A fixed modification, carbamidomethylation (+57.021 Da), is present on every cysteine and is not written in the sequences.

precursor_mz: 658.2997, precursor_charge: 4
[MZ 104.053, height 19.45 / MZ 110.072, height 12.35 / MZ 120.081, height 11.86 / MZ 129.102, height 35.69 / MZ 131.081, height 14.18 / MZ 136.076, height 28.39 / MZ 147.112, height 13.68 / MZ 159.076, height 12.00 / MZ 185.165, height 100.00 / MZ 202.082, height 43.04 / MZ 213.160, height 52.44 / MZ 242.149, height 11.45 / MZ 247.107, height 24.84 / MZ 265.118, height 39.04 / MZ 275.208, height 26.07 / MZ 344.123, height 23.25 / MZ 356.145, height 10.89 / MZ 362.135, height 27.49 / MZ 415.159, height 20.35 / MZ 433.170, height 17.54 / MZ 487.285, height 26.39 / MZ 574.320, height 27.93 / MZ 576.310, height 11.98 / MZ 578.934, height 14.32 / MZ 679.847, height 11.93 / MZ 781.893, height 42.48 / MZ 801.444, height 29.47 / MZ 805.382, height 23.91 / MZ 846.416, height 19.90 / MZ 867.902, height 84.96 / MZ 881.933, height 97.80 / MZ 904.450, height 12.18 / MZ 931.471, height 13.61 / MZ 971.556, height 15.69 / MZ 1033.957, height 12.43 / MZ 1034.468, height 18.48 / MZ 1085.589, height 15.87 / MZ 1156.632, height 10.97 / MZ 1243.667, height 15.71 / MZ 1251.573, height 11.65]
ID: EYSALSNMPEEKSEMVDDNWKK
Reliability: 0.90
Mods: none
Theoretical neutral mass: 2629.1676 Da
Error: +0.8 ppm
Explained intensity: 37%
Bond coverage: 7 of 21
Source protein: Glutamyl aminopeptidase (Enpep, P16406)
Precursor neutral mass: 2629.170 Da
Ions assigned:
Imm-M: 104.053
y1-H2O: 129.102
Imm-Y: 136.076
y1: 147.112
a2: 265.118
y2: 275.208
internal-PEE: 356.145
b3-H2O: 362.135
b4-H2O: 433.170
y14+++: 578.934
y6: 805.382
y14++: 867.902
y7: 904.450
y17++: 1033.957
y17++ iso1: 1034.468
y10: 1251.573

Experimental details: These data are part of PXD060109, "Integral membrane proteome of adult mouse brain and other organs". Sample source (organism): Mus musculus. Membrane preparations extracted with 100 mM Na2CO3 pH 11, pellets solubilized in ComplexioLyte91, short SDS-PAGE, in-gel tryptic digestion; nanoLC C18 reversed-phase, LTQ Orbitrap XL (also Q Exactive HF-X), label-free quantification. Peptides were produced with trypsin as the protease.